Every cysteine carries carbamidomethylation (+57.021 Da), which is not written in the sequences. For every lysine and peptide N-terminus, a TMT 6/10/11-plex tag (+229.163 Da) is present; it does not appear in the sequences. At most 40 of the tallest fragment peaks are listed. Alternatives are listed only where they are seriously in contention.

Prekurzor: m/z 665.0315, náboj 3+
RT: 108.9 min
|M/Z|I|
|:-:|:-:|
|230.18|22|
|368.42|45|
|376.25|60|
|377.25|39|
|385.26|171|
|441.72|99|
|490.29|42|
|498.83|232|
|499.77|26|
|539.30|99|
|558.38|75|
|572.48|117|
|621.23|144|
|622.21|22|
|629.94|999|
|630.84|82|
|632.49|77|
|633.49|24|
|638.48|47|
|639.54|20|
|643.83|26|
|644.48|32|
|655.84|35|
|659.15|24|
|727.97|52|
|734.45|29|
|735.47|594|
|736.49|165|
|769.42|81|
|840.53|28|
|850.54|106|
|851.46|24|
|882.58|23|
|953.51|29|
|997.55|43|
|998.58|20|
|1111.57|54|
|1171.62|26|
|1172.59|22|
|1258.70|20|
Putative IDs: {"VTSDHINFDPVYK": "almost certain, 99%"}
Calculated monoisotopic mass: 1992.0722 Da
Precursor error: +0.2 ppm
Intensity explained: 86%
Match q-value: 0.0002
Protein: Interleukin-6 receptor subunit beta (IL6ST, P40189)
Organism: Homo sapiens
Order not shown by the fragments: V1-D4
Marked peaks: y4^2 at 368.42, y1 at 376.25, b5^2 at 385.26, b6^2 at 441.72, b7^2 at 498.83, y2 at 539.30, b8^2 at 572.48, b9-H2O^2 or b9-NH3^2 at 621.23, b9^2 at 629.94, b4 at 632.49, b4 M+1 at 633.49, y3 at 638.48, y3 M+1 at 639.54, precursor-H2O^3 at 659.15, b11^2 at 727.97, y4 at 735.47, y4 M+1 at 736.49, b5 at 769.42, y5 at 850.54, y5 M+1 at 851.46, b6 at 882.58, y6 at 997.55, y6 M+1 at 998.58, y7 at 1111.57, b9 at 1258.70

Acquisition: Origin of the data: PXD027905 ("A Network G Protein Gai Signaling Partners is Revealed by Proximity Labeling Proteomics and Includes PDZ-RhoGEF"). The sample under study is from Homo sapiens. Proteolysis: trypsin. The measurements used Orbitrap Fusion as the mass spectrometer and CID for fragmentation. Fragment tolerance: 0.5 m/z.